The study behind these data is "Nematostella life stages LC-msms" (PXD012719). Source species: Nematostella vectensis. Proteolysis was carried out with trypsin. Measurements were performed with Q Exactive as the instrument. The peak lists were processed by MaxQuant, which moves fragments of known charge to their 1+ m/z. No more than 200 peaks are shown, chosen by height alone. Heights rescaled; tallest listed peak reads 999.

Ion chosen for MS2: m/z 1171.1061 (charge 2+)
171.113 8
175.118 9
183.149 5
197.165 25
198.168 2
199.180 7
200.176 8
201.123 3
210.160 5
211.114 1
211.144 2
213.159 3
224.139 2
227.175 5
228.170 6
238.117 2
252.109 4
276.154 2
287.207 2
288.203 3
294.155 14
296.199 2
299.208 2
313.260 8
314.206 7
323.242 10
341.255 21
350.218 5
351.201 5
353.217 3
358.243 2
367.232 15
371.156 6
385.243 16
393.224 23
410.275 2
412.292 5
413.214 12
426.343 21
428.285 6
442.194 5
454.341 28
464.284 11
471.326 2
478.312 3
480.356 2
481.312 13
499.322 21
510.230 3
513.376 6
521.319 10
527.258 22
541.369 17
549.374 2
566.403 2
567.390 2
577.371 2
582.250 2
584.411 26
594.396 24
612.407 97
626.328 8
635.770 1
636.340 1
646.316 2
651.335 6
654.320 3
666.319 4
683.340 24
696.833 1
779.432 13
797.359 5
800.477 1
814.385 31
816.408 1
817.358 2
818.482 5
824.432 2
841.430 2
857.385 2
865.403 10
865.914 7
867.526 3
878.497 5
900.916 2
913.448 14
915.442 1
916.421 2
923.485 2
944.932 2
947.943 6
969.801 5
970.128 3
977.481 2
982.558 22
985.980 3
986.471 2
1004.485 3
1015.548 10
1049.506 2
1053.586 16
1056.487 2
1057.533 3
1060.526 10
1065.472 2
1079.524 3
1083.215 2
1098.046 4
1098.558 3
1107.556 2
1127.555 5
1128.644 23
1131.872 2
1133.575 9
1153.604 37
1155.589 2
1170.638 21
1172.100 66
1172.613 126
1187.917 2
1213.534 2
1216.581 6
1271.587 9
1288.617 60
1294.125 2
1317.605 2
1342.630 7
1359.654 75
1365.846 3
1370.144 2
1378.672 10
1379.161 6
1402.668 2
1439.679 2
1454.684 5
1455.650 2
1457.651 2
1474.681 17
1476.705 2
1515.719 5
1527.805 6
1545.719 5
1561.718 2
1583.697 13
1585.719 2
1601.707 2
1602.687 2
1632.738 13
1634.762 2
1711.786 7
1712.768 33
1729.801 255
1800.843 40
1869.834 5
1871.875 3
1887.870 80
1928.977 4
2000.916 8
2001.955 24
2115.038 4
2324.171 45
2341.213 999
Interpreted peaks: 276.154: y2; 413.214: y3; 527.258: y4; 626.328: y5; 683.340: y6; 814.385: y7; 913.448: y8; 1060.526: y9; 1288.617: y11; 1359.654: y12; 1474.681: y13; 1545.719: y14; 1632.738: y15; 1729.801: y16; 865.403: y16^2; 1800.843: y17; 900.916: y17^2; 1887.870: y18; 1057.533: y20^2; 228.170: b2; 341.255: b3; 454.341: b4; 541.369: b5; 612.407: b6; 867.526: b9; 982.558: b10; 1053.586: b11; 1527.805: b15; 1928.977: b19; 1098.046: b21^2; 510.230: y4-NH3; 666.319: y6-NH3; 797.359: y7-NH3; 1271.587: y11-NH3; 1342.630: y12-NH3; 1457.651: y13-NH3; 1711.786: y16-H2O; 1712.768: y16-NH3; 1869.834: y18-H2O; 210.160: b2-H2O; 211.144: b2-NH3; 323.242: b3-H2O; 594.396: b6-H2O; 200.176: a2; 313.260: a3; 426.343: a4; 513.376: a5; 584.411: a6; 2341.213: precursor; 296.199: int. IIS-H2O; 314.206: int. IIS; 371.156: int. PSAD; 385.243: int. IISA; 442.194: int. PSADA
Ranking: {"KVIISAPSADAPMFVMGVNHEK": "secure"}
Mods: none | Molecular formula: C104H169N27O30S2 | Monoisotopic mass: 2340.1970 Da | Precursor error: +0.3 ppm | Matched intensity: 73% | Bonds covered: 19 of 21 | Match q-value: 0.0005 | Source protein: Glyceraldehyde-3-phosphate dehydrogenase (NEMVEDRAFT_v1g243086, A7S5Y2) | Protein positions: 116-137 | Neutral mass: 2340.198 Da | Order taken from the database: K1-V2, P12-M13